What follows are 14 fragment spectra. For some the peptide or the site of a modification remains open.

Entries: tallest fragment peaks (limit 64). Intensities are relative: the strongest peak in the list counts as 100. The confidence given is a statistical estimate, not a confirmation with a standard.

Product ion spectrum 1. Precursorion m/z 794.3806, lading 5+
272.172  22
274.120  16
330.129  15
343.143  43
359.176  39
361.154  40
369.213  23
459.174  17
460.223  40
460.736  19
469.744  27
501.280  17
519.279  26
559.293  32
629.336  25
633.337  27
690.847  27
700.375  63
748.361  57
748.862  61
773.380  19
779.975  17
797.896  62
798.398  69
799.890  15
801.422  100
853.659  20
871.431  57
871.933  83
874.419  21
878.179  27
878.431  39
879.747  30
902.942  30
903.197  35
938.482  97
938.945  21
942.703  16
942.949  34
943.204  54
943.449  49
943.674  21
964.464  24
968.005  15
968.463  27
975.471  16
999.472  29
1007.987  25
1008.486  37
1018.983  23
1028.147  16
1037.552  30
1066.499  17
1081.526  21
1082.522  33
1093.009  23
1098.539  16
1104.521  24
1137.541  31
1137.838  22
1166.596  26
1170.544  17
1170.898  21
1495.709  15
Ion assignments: -
ID: not identified

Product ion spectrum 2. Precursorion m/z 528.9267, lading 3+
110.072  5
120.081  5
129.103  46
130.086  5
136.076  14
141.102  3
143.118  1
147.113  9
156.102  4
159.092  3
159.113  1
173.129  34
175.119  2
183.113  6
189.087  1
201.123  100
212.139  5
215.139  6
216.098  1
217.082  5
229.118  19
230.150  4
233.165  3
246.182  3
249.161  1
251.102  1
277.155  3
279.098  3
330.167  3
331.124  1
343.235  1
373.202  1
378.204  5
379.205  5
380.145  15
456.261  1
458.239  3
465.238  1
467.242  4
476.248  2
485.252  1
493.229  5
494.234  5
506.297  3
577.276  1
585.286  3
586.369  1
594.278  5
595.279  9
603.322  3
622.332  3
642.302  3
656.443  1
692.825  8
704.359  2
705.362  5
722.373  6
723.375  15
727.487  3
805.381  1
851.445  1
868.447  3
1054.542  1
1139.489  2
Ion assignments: y1+ at 147.113 | y2+ at 246.182 | y3++ at 159.113 | y7+ at 868.447 | y8+ at 1054.542 | y9++ at 585.286 | y10++ at 642.302 | y11++ at 692.825 | b2+ at 201.123 | y1-H2O+ at 129.103 | y1-NH3+ at 130.086 | y6-NH3+ at 722.373 | b2-H2O+ at 183.113 | a2+ at 173.129 | internal LT at 215.139 | internal TN at 216.098 | internal TND at 331.124 | internal DH(+57.02)LA at 494.234 | imm(H) at 110.072 | imm(W) at 159.092
ID: SLTNDWEDH(+57.02)LAVK - 0.45; alternatively SLTNDWE(+57.02)DHLAVK - 0.15; alternatively SLTNDWED(+57.02)HLAVK - 0.10
The fragments leave the site open.

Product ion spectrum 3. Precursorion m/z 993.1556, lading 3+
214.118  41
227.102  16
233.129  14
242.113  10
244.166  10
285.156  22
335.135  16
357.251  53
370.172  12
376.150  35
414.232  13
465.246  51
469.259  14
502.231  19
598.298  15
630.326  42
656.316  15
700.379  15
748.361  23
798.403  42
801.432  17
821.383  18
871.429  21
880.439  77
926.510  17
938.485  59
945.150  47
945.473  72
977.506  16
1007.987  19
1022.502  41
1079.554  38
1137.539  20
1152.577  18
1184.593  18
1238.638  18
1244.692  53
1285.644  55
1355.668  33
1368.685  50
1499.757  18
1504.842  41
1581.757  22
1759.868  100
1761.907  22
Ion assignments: y3+ at 469.259 | y4+ at 598.298 | y7+ at 926.510 | y9+ at 1184.593 | y10+ at 1285.644 | y12+ at 1499.757 | y14+ at 1759.868 | y14++ at 880.439 | y17++ at 1022.502 | y19++ at 1152.577 | y21++ at 1238.638 | y23++ at 1368.685 | b2+ at 242.113 | b4+ at 502.231 | b7+ at 821.383 | y14-H2O++ at 871.429 | b6-H2O+ at 656.316 | a2+ at 214.118 | internal LGN at 285.156 | internal PYD at 376.150
ID: (+57.02)-SPPYTAFLGNLPYDVTEESIKEFFR - 0.65

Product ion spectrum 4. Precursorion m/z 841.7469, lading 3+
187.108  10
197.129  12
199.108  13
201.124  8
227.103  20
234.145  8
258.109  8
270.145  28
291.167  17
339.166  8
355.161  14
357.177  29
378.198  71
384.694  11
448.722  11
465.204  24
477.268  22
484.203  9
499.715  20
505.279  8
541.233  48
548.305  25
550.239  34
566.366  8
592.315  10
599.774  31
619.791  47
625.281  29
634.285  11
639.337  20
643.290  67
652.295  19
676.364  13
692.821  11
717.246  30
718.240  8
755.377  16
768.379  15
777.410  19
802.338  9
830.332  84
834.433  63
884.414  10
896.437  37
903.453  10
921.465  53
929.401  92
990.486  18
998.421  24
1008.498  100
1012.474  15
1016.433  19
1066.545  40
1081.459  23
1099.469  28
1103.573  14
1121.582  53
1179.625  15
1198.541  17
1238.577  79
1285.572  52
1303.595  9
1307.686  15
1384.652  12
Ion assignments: y2+ at 234.145 | y3+ at 291.167 | y4+ at 378.198 | y5+ at 477.268 | y6+ at 548.305 | y7+ at 676.364 | y8+ at 777.410 | y9+ at 834.433 | y10+ at 921.465 | y11+ at 1008.498 | y12+ at 1121.582 | y14+ at 1307.686 | b5+ at 717.246 | b6+ at 830.332 | b7+ at 929.401 | b7++ at 465.204 | b8+ at 1016.433 | b11++ at 652.295 | y10-H2O+ at 903.453 | y11-H2O+ at 990.486 | y12-H2O+ at 1103.573 | b8-H2O+ at 998.421 | b8-H2O++ at 499.715 | b9-H2O+ at 1099.469 | b9-H2O++ at 550.239 | b10-H2O+ at 1198.541 | b10-H2O++ at 599.774 | b11-H2O+ at 1285.572 | b11-H2O++ at 643.290 | b12-H2O+ at 1384.652 | b12-H2O++ at 692.821 | a6+ at 802.338 | internal VS at 187.108 | internal TV at 201.124
ID: YEH(+57.02)DDIVSTVSVLSSGTQAVSGSK - 0.35; alternatively YE(+57.02)HDDIVSTVSVLSSGTQAVSGSK - 0.15; alternatively YEHDD(+57.02)IVSTVSVLSSGTQAVSGSK - 0.10; alternatively YEHD(+57.02)DIVSTVSVLSSGTQAVSGSK - 0.10
The fragments leave the site open.

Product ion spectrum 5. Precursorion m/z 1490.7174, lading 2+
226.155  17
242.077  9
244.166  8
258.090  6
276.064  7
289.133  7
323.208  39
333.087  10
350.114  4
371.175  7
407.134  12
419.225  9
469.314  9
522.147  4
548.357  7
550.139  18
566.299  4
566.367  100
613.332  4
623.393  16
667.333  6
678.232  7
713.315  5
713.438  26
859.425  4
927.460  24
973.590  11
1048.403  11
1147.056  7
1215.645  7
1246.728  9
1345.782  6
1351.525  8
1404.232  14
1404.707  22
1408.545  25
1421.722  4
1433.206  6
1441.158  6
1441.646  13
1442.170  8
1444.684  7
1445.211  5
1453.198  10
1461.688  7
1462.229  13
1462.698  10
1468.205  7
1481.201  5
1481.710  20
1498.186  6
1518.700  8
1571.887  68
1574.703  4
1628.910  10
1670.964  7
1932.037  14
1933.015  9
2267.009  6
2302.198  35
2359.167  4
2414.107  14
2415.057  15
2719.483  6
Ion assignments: y2+ at 244.166 | y4+ at 469.314 | y5+ at 566.367 | y6+ at 713.438 | y8+ at 973.590 | y11+ at 1246.728 | y12+ at 1345.782 | y14+ at 1571.887 | y15+ at 1670.964 | y17+ at 1932.037 | y20+ at 2302.198 | y24++ at 1433.206 | b2+ at 276.064 | b3+ at 333.087 | b20+ at 2415.057 | y2-H2O+ at 226.155 | prec-H2O++ at 1481.710 | internal PC(+57.02) at 258.090 | internal PPK at 323.208 | internal PC(+57.02)I at 371.175
ID: DC(+57.02)GC(+57.02)K(+58.01)PC(+57.02)IC(+57.02)TVPEVSSVFIFPPKPK - 0.75

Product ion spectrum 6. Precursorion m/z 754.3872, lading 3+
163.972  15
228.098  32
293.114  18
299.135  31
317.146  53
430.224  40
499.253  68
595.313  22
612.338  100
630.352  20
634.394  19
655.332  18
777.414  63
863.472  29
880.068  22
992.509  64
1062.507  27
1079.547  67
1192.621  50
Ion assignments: y5+ at 634.394 | y7+ at 863.472 | y8+ at 992.509 | y9+ at 1079.547 | y10+ at 1192.621 | b3+ at 317.146 | b4+ at 430.224 | b6+ at 630.352 | b7+ at 777.414 | y9-NH3+ at 1062.507 | b2-H2O+ at 228.098 | b3-H2O+ at 299.135 | b5-H2O+ at 499.253 | b6-H2O+ at 612.338 | internal YE at 293.114
ID: (+57.02)-STAISLFYELSENDLNFIK - 0.75

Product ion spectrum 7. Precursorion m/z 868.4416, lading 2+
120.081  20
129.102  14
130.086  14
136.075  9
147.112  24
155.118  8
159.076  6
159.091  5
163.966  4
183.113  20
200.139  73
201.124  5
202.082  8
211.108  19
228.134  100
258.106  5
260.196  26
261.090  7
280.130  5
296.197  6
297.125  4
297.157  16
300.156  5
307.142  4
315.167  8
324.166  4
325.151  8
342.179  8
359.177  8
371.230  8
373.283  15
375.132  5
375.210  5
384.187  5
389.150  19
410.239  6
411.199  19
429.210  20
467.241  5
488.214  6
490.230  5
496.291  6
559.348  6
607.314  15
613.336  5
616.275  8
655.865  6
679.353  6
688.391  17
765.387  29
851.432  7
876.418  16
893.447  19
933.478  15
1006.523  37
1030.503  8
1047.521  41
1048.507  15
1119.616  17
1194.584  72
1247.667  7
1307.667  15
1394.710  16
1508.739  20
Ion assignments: y1+ at 147.112 | y2+ at 260.196 | y3+ at 373.283 | y4+ at 559.348 | y5+ at 688.391 | y7+ at 933.478 | y7++ at 467.241 | y8+ at 1047.521 | y9+ at 1194.584 | y10+ at 1307.667 | y11+ at 1394.710 | y12+ at 1508.739 | b2+ at 228.134 | b3+ at 342.179 | b4+ at 429.210 | b9+ at 1048.507 | y1-H2O+ at 129.102 | y1-NH3+ at 130.086 | y8-NH3+ at 1030.503 | b2-NH3+ at 211.108 | b3-H2O+ at 324.166 | b3-NH3+ at 325.151 | b4-H2O+ at 411.199 | a2+ at 200.139 | internal SL-H2O at 183.113 | internal SL at 201.124 | internal NS at 202.082 | internal ME at 261.090 | internal LNS-H2O at 297.157 | internal E(+57.02)L at 300.156 | internal LNS at 315.167 | internal NME at 375.132 | imm(F) at 120.081
ID: NLNSLFNNMEE(+57.02)LIK - 0.70

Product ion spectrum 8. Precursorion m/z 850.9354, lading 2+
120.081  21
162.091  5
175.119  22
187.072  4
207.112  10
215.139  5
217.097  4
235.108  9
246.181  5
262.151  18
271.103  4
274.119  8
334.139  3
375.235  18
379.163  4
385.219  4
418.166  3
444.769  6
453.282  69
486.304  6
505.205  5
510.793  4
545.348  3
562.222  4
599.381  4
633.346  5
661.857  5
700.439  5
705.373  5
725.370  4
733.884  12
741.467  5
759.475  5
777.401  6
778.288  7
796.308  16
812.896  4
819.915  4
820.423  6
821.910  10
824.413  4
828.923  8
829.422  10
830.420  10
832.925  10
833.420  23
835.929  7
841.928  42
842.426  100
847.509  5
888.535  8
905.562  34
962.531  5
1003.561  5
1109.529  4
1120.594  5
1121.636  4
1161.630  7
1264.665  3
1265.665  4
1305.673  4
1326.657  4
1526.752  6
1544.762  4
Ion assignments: y1+ at 175.119 | y2+ at 262.151 | y3+ at 375.235 | y11++ at 633.346 | y12++ at 661.857 | y13++ at 705.373 | y14++ at 733.884 | y15++ at 777.401 | b2+ at 235.108 | b4+ at 379.163 | b15+ at 1526.752 | y4-NH3+ at 486.304 | y5-NH3+ at 599.381 | y6-NH3+ at 700.439 | y7-NH3+ at 847.509 | y9-NH3+ at 1120.594 | y12-NH3+ at 1305.673 | y14-NH3++ at 725.370 | b2-H2O+ at 217.097 | b3-H2O+ at 274.119 | a2+ at 207.112 | prec-H2O++ at 841.928 | prec-NH3++ at 842.426 | internal TL at 215.139 | imm(F) at 120.081
ID: FSGSGAGTD(+57.02)FTLKISR - 0.55

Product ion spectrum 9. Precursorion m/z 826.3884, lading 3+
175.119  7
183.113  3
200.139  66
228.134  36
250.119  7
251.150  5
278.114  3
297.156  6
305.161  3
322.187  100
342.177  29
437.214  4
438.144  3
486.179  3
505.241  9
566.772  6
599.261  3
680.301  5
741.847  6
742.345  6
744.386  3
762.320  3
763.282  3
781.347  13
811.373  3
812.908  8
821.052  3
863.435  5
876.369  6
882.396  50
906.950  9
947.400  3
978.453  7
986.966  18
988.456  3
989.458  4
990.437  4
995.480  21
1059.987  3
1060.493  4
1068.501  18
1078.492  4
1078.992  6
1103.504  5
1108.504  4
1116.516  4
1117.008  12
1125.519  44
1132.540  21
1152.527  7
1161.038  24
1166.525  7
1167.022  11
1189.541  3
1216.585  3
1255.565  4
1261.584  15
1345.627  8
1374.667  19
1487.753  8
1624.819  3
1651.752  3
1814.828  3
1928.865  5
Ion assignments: y1+ at 175.119 | y2+ at 322.187 | y3+ at 437.214 | y5+ at 680.301 | y6+ at 781.347 | y7+ at 882.396 | y8+ at 995.480 | y9+ at 1132.540 | y9++ at 566.772 | y10+ at 1261.584 | y11+ at 1374.667 | y12+ at 1487.753 | y12++ at 744.386 | y13+ at 1624.819 | y13++ at 812.908 | y14++ at 863.435 | y15++ at 906.950 | y16++ at 986.966 | y17++ at 1068.501 | y18++ at 1125.519 | y19++ at 1161.038 | b2+ at 228.134 | b3+ at 342.177 | b4+ at 505.241 | b9+ at 1103.504 | b10+ at 1216.585 | b11+ at 1345.627 | b12++ at 741.847 | b18++ at 1078.492 | y2-NH3+ at 305.161 | y8-NH3+ at 978.453 | y17-NH3++ at 1059.987 | y18-H2O++ at 1116.516 | y18-NH3++ at 1117.008 | y19-NH3++ at 1152.527 | a2+ at 200.139 | internal NY-CO at 250.119 | internal HL at 251.150 | internal NY at 278.114 | internal NYC(+57.02) at 438.144 | internal C(+57.02)STH at 486.179 | b12++ isotope at 742.345 | y17-NH3++ isotope at 1060.493 | b18++ isotope at 1078.992
ID: (+57.02)-VANYC(+57.02)STHLLEHITTNEDFR - 0.65

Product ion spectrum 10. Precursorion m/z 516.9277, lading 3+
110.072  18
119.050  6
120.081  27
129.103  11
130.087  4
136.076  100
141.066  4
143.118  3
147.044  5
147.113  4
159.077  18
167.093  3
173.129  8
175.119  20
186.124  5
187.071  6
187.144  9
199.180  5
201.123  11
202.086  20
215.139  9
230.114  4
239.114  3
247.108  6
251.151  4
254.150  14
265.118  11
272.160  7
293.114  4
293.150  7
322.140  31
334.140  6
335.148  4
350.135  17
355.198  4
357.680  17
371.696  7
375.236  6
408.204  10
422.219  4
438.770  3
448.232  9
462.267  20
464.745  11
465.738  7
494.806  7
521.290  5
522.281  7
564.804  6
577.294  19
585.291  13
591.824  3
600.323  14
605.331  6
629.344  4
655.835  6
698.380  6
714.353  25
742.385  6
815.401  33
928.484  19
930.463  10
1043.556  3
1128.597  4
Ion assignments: y1+ at 175.119 | y3+ at 375.236 | y4+ at 462.267 | y5+ at 577.294 | y6+ at 714.353 | y6++ at 357.680 | y7+ at 815.401 | y7++ at 408.204 | y8+ at 928.484 | y8++ at 464.745 | y9++ at 521.290 | y10+ at 1128.597 | y10++ at 564.804 | y11++ at 600.323 | b2+ at 350.135 | a2+ at 322.140 | internal AS-H2O at 141.066 | internal AS at 159.077 | internal SI-CO at 173.129 | internal LT-CO at 187.144 | internal SI at 201.123 | internal LT at 215.139 | internal TH at 239.114 | internal ASI-H2O at 254.150 | internal ASI at 272.160 | imm(H) at 110.072 | imm(Y) at 136.076
ID: YE(+57.02)ASILTHDSSIR - 0.45; alternatively (+57.02)-YEASILTHDSSIR - 0.25
The fragments leave the site open.

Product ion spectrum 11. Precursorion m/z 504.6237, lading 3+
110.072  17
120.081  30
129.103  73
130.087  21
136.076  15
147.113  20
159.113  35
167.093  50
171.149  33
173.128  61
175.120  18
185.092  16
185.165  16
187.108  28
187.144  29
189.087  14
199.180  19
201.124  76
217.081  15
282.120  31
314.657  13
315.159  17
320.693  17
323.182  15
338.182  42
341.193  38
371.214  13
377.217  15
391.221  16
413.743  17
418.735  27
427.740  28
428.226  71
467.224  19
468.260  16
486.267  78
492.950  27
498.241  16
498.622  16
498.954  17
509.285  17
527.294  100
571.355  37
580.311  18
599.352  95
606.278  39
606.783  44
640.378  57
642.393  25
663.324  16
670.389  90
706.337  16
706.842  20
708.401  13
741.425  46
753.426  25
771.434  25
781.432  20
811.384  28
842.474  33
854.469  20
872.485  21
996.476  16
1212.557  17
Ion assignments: y1+ at 147.113 | y2+ at 341.193 | y3+ at 428.226 | y4+ at 527.294 | y5+ at 640.378 | y5++ at 320.693 | y6+ at 741.425 | y6++ at 371.214 | y7+ at 842.474 | b4+ at 486.267 | b5+ at 599.352 | b6+ at 670.389 | b7+ at 771.434 | b8+ at 872.485 | y1-H2O+ at 129.103 | y1-NH3+ at 130.087 | y2-H2O+ at 323.182 | y4-H2O+ at 509.285 | b4-H2O+ at 468.260 | b7-H2O+ at 753.426 | b7-H2O++ at 377.217 | b8-H2O+ at 854.469 | b8-H2O++ at 427.740 | a5+ at 571.355 | a6+ at 642.393 | prec-H2O+++ at 498.622 | internal VS-CO at 159.113 | internal SI-CO at 173.128 | internal VS at 187.108 | internal ES-CO at 189.087 | internal SI at 201.124 | internal ES at 217.081 | internal SH(+57.02) at 282.120 | imm(H) at 110.072 | prec-H2O+++ isotope at 498.954
ID: RLESIATTLVSH(+57.02)K - 0.90
Chemical formula: C65H114N20O21

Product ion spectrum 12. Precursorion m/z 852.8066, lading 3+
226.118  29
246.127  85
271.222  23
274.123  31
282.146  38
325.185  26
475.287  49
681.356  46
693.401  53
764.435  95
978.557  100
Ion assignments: y4+ at 475.287 | y6+ at 693.401 | y7+ at 764.435 | y9+ at 978.557 | b2+ at 274.123 | a2+ at 246.127 | internal PQ at 226.118 | internal PQVQLD at 681.356
ID: C(+57.02)LPQVQLDPLPTTLTLAFASQLK at M+2 - 0.60

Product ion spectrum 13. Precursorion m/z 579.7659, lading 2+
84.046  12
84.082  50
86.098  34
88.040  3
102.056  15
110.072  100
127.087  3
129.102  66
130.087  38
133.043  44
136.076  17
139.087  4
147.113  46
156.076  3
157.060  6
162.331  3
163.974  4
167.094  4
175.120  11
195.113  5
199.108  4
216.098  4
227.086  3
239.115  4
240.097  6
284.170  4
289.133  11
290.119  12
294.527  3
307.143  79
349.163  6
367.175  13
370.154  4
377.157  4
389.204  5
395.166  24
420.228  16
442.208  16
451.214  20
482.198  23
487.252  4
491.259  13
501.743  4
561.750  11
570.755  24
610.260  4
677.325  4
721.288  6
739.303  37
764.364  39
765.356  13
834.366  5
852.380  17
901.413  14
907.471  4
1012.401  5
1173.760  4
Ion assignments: y1+ at 147.113 | y2+ at 307.143 | y3+ at 420.228 | y5+ at 677.325 | y6+ at 764.364 | y7+ at 901.413 | y7++ at 451.214 | y8++ at 501.743 | b1+ at 157.060 | b3+ at 395.166 | b4+ at 482.198 | b5+ at 610.260 | b6+ at 739.303 | b6++ at 370.154 | b7+ at 852.380 | b8+ at 1012.401 | y1-H2O+ at 129.102 | y1-NH3+ at 130.087 | y2-H2O+ at 289.133 | y2-NH3+ at 290.119 | y7-H2O++ at 442.208 | b2-H2O+ at 240.097 | b3-H2O+ at 377.157 | b6-H2O+ at 721.288 | b7-H2O+ at 834.366 | a3+ at 367.175 | prec-H2O++ at 570.755 | internal SQ at 216.098 | internal TH at 239.115 | imm(E-H2O) at 84.046 | imm(K-NH3) at 84.082 | imm(L/I) at 86.098 | imm(E) at 102.056 | imm(H) at 110.072 | imm(C(cam)) at 133.043
ID: (+27.99)-QTHSQELC(+57.02)K - 0.90
Chemical formula: C46H75N15O18S

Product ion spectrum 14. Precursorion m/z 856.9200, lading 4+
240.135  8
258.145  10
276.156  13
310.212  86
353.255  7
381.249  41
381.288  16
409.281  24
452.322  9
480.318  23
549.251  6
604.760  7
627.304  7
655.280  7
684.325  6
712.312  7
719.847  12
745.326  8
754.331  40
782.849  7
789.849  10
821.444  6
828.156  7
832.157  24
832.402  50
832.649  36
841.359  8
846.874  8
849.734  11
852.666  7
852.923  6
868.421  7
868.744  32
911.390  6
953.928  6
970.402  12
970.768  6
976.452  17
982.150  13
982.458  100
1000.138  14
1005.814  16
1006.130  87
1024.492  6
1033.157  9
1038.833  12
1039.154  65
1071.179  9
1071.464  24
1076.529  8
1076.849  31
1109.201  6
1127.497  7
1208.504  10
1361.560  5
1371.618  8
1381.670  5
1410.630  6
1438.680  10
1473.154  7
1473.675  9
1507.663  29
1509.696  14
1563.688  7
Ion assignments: y2+ at 276.156 | y5+ at 549.251 | y6+ at 712.312 | y7+ at 841.359 | y8+ at 970.402 | y9+ at 1071.464 | y10+ at 1208.504 | y10++ at 604.760 | y11++ at 655.280 | y13+ at 1507.663 | y13++ at 754.331 | y14++ at 789.849 | y15++ at 846.874 | y16++ at 911.390 | y18++ at 1024.492 | y22+++ at 868.744 | y25++ at 1473.154 | y25+++ at 982.458 | y26+++ at 1006.130 | y27+++ at 1039.154 | y28+++ at 1076.849 | y29+++ at 1109.201 | b3+ at 310.212 | b4+ at 409.281 | b5+ at 480.318 | b8+ at 821.444 | b25++ at 1438.680 | y2-H2O+ at 258.145 | y13-H2O++ at 745.326 | a4+ at 381.288 | a5+ at 452.322 | prec-NH3++++ at 852.666 | internal PLVA at 381.249 | prec-NH3++++ isotope at 852.923
ID: VPLVAPEDLRD(+57.02)DIIENAPTTHTEEYSGEEK - 0.25; alternatively VPLVAPEDLRDD(+57.02)IIENAPTTHTEEYSGEEK - 0.25; alternatively VPLVAPE(+57.02)DLRDDIIENAPTTHTEEYSGEEK - 0.10; alternatively VPLVAPEDLRDDIIE(+57.02)NAPTTHTEEYSGEEK - 0.05
The fragments leave the site open.

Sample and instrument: Species of origin: Homo sapiens. Experimental condition: strain: HepG2; material: cells; genotype: overexpression of Flag/SBP-tagged PHF2; extract: anti-Flag affinity pull-down; treatment: bait: Flag/SBP-PHF2. Digestion of the proteins employed trypsin. Instrument: Q Exactive, HCD.